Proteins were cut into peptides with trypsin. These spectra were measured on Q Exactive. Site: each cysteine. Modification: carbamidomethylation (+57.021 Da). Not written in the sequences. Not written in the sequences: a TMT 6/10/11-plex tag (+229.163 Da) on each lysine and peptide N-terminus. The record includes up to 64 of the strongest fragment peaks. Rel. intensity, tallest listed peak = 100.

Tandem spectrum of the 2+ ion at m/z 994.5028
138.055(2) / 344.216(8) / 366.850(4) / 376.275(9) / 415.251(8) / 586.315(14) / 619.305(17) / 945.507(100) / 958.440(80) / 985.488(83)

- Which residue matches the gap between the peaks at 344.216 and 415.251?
  The interval measures 71.035 and matches alanine (A), residue mass 71.037.

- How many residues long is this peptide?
  Residue count: 13.

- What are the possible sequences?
  NAGNEQDLGIQY(ph)K - confident

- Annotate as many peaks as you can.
  376.28 y1 +K
619.31 y2 +Y(ph)
344.22 b1 +N
415.25 b2 +A
586.32 b4 +GN
958.44 b7 +EQD
945.51 prec-H3PO4++
985.49 prec-H2O++